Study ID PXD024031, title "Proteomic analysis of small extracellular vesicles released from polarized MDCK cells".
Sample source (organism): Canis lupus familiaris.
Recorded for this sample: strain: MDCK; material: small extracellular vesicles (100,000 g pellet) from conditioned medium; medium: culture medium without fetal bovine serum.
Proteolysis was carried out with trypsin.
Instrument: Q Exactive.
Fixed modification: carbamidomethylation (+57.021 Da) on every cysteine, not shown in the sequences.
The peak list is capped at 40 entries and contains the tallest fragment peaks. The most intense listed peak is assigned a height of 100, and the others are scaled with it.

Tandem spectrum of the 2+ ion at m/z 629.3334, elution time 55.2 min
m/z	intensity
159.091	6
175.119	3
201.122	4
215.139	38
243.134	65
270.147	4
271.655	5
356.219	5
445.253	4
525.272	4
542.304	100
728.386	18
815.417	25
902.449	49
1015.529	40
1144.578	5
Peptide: LELSSWPGAAAR
How sure: 99%
Modified residues: none
Calculated mass: 1256.6513 Da
Intensity explained: 99%
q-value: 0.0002
Order not fixed by the main ion series: G8-A11
Assignments: 159.09 [W immonium], 175.12 [y1], 201.12 [int(LS)], 215.14 [a2], 243.13 [b2], 271.66 [y6 2+], 356.22 [b3], 445.25 [y5], 525.27 [y6-NH3], 542.30 [y6], 728.39 [y7], 815.42 [y8], 902.45 [y9], 1015.53 [y10], 1144.58 [y11]